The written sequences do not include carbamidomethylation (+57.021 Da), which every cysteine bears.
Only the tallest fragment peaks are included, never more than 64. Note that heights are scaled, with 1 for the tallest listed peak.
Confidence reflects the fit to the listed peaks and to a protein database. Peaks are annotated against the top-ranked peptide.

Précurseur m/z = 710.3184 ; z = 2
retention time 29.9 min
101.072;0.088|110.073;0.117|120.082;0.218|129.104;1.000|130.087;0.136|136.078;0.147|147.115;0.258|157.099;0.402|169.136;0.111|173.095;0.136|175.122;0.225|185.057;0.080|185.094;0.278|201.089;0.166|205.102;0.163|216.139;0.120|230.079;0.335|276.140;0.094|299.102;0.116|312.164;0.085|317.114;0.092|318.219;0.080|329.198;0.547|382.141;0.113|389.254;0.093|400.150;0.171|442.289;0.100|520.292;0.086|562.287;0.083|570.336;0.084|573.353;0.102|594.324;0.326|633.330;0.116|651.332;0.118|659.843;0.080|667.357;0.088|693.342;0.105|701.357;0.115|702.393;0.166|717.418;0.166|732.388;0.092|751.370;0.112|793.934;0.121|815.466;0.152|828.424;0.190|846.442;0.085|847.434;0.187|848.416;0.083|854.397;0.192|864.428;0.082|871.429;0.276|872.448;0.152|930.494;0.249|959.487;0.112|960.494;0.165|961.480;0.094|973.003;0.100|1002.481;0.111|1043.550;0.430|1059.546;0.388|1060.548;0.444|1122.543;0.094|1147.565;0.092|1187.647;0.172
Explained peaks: y(1) +K 147.115; y(2) +K(+43.01) 318.219; y(3) +A 389.254; y(4) +M 520.292; y(5) +M 651.332; y(7) +GY 871.429; y(8) +M 1002.481; b(2) +DN 230.079; b(3) +S 317.114; y(1)-H2O 129.104; y(1)-NH3 130.087; y(7)-NH3 854.397; b(3)-H2O 299.102; b(4)-H2O 400.150; Imm-Y 136.078
Assignment: DNSTMGYMMAK(+43.01)K, 90%
Chemical formula: C57H94N16O20S3
Theoretical neutral mass: 1418.5992 Da
Mass error: +16.2 ppm
Matched intensity: 28%
Backbone bonds with an ion: 9 of 11
Measured neutral mass: 1418.622 Da

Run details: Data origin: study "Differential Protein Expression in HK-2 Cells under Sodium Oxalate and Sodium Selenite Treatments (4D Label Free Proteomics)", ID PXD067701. Source species: Homo sapiens. Sample conditions: strain: HK-2; material: cells; treatment: sodium oxalate. Protein digestion was performed with trypsin. Mass spectrometer Q Exactive, fragmentation HCD.